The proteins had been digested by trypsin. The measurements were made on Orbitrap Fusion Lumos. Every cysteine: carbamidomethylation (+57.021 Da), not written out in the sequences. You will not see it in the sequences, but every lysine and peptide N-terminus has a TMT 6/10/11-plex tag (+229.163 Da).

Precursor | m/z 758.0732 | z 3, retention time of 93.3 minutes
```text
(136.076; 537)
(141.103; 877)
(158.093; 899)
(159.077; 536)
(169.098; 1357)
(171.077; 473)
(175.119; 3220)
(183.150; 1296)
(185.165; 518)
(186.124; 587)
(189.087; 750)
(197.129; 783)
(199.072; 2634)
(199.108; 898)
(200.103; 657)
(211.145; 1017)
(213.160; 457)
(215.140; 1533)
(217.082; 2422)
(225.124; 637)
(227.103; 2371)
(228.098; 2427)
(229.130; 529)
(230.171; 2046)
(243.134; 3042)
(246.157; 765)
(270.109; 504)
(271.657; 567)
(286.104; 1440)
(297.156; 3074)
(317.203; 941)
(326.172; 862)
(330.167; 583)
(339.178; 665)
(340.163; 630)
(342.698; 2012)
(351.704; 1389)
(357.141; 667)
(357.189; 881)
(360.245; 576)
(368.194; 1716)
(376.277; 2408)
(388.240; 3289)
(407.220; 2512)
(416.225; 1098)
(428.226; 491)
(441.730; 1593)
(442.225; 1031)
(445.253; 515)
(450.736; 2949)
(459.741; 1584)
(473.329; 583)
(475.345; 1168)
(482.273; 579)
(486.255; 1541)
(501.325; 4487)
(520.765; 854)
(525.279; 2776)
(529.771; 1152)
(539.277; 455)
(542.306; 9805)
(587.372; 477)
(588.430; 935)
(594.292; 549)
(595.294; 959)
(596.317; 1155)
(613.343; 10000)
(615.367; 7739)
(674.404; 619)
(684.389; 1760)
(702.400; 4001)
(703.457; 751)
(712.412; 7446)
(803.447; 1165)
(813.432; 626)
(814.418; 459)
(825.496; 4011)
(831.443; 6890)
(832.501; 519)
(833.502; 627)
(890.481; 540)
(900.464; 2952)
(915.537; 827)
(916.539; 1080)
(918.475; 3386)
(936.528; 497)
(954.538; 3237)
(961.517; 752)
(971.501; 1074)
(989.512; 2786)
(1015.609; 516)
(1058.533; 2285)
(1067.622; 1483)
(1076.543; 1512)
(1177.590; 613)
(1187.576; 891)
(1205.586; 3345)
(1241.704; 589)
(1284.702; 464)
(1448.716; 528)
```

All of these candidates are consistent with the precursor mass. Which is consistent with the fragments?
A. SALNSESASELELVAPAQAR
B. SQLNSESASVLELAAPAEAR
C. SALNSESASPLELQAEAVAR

Option A: SALNSESASELELVAPAQAR.

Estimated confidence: 99%
Annotated peaks:
141.103 AP-CO internal
158.093 y1-NH3+
159.077 SA internal
169.098 AP internal
175.119 y1+
185.165 LV-CO internal
189.087 SE-CO internal
199.072 SE-H2O internal
200.103 AQ internal
213.160 LV internal
215.140 EL-CO internal
217.082 SE internal
225.124 EL-H2O internal
229.130 y2-NH3+
230.171 whole tag
243.134 EL internal
246.157 y2+
271.657 y5++
297.156 PAQ internal
317.203 b1+
330.167 SEL internal
357.189 y3-NH3+
360.245 a2+
368.194 APAQ internal
388.240 b2+
428.226 y4-NH3+
445.253 y4+
473.329 a3+
501.325 b3+
525.279 y5-NH3+
542.306 y5+
587.372 a4+
596.317 y6-NH3+
613.343 y6+
615.367 b4+
674.404 a5+
684.389 b5-H2O+
702.400 b5+
712.412 y7+
803.447 a6+
813.432 b6-H2O+
814.418 b6-NH3+
825.496 y8+
831.443 b6+
890.481 a7+
900.464 b7-H2O+
918.475 b7+
936.528 y9-H2O+
954.538 y9+
961.517 a8+
971.501 b8-H2O+
989.512 b8+
1058.533 b9-H2O+
1067.622 y10+
1076.543 b9+
1177.590 a10+
1187.576 b10-H2O+
1205.586 b10+